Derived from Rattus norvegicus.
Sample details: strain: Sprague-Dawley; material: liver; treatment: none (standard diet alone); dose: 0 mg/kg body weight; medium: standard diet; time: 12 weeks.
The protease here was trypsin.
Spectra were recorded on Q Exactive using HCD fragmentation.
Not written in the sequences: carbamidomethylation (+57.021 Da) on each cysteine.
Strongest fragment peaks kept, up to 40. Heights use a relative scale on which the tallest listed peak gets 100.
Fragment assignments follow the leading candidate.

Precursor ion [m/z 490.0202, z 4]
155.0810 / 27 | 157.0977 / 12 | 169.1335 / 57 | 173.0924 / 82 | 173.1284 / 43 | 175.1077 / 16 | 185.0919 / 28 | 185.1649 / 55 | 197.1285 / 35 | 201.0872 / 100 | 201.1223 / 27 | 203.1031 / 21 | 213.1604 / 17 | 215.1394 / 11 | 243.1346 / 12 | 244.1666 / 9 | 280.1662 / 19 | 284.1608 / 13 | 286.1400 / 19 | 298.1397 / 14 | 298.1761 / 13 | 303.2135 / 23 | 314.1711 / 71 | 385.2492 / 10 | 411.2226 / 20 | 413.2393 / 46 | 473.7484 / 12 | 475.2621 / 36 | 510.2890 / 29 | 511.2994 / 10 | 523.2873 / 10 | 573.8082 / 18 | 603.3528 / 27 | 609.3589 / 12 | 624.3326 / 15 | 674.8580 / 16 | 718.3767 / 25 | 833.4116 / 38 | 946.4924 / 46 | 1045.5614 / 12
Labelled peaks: 303.2135 is y(2) +RK; 475.2621 is y(4) +GD; 603.3528 is y(5) +K; 718.3767 is y(6) +D; 833.4116 is y(7) +D; 946.4924 is y(8) +L; 473.7484 is y(8)(2+); 1045.5614 is y(9) +V; 523.2873 is y(9)(2+); 573.8082 is y(10)(2+) +T; 624.3326 is y(11)(2+) +T; 674.8580 is y(12)(2+) +T; 201.0872 is b(2) +AE; 314.1711 is b(3) +I; 413.2393 is b(4) +V; 510.2890 is b(5) +P; 609.3589 is b(6) +V; 173.0924 is a(2); 169.1335 is internal VP-28; 173.1284 is internal VT-28; 175.1077 is internal TT-28; 185.0919 is internal TT-18; 185.1649 is internal IV-28; 197.1285 is internal VP; 201.1223 is internal VT; 203.1031 is internal TT; 213.1604 is internal IV; 215.1394 is internal EI-28; 243.1346 is internal EI; 280.1662 is internal PVT-18; 298.1761 is internal PVT
Leading candidate: AEIVPVTTTVLDDKGDRK [0.99]
Calculated monoisotopic mass: 1956.0528 Da
Share of listed intensity explained: 88%
Backbone bonds with an ion: 14 of 17
Neutral mass: 1956.052 Da
Stretches of unproven order: A1-E2, G15-D16, R17-K18